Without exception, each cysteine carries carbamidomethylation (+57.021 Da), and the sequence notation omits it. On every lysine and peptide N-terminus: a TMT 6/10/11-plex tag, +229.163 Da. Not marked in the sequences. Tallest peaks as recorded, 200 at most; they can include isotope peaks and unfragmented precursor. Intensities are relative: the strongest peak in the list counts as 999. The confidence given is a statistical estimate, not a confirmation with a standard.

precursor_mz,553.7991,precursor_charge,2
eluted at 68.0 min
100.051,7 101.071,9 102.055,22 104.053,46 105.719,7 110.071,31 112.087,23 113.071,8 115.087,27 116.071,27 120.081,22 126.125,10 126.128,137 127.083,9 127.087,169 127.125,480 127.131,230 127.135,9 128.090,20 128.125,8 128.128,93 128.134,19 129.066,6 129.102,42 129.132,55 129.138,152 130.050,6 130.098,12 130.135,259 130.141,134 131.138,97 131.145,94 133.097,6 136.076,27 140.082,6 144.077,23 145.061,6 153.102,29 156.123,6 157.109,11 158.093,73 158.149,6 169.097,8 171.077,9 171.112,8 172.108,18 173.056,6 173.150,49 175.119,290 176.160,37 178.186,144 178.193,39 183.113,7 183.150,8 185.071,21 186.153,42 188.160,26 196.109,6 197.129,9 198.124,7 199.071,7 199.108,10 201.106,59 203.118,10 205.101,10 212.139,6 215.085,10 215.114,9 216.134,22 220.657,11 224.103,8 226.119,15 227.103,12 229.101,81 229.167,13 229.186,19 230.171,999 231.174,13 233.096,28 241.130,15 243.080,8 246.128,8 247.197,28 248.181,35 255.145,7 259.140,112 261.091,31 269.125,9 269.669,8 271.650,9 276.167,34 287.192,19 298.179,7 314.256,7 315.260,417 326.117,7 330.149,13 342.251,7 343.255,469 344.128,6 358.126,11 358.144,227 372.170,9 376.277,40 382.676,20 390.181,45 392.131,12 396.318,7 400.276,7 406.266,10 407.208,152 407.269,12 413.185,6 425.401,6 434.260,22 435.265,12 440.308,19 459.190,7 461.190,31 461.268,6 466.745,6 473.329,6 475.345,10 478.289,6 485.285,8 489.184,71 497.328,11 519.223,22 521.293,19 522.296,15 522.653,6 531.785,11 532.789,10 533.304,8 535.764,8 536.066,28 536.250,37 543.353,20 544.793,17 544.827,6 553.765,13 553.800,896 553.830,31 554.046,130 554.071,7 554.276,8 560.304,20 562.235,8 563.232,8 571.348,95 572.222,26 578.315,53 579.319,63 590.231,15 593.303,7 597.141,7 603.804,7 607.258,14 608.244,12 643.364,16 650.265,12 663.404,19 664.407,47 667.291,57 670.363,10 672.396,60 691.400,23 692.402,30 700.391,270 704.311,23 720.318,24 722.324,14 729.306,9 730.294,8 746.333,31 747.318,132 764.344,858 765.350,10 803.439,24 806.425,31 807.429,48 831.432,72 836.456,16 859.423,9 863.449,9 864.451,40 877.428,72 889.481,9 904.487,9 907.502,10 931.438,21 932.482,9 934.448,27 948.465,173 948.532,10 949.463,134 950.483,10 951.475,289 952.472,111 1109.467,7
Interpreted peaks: 175.119 is y1, 276.167 is y2, 407.208 is y3, 536.250 is y4, 667.291 is y5, 764.344 is y6, 382.676 is y6^2, 343.255 is b1, 440.308 is b2, 571.348 is b3, 700.391 is b4, 831.432 is b5, 932.482 is b6, 157.109 is y1-H2O, 158.093 is y1-NH3, 259.140 is y2-NH3, 390.181 is y3-NH3, 519.223 is y4-NH3, 650.265 is y5-NH3, 746.333 is y6-H2O, 747.318 is y6-NH3, 315.260 is a1, 543.353 is a3, 672.396 is a4, 803.439 is a5, 904.487 is a6, 544.793 is prec-H2O^2, 553.800 is prec^2, 201.106 is int(PM-CO), 205.101 is int(MT-CO), 215.085 is int(MT-H2O), 229.101 is int(PM), 233.096 is int(MT), 243.080 is int(ME-H2O), 261.091 is int(ME), 358.144 is int(PME), 392.131 is int(MEM), 489.184 is int(PMEM), 590.231 is int(PMEMT), 102.055 is imm E, 104.053 is imm M, 112.087 is imm R-NH3, 230.171 is intact tag, 126.125 is reporter ion, 126.128 is reporter ion, 127.125 is reporter ion, 127.131 is reporter ion, 127.135 is reporter ion, 128.125 is reporter ion, 128.128 is reporter ion, 128.134 is reporter ion, 129.132 is reporter ion, 129.138 is reporter ion, 130.135 is reporter ion, 130.141 is reporter ion, 131.138 is reporter ion, 131.145 is reporter ion, 231.174 is intact tag isotope, 765.350 is y6 isotope
Top candidate: IPMEMTR 0.99
Calculated monoisotopic mass: 1105.5827 Da
Precursor mass error: +0.9 ppm
Bond coverage: 6 of 6
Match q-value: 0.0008
From protein: Large ribosomal subunit protein uL23m (MRPL23, Q16540)
Position in protein: 44-50
Organism: Homo sapiens
Measured neutral mass: 1105.584 Da
Order not fixed by the main ion series: none

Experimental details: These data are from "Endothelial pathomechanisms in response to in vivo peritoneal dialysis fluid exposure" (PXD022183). The analysed material came from Homo sapiens. Digestion was done with trypsin. The instrument in this experiment was Q Exactive; ions were fragmented by HCD.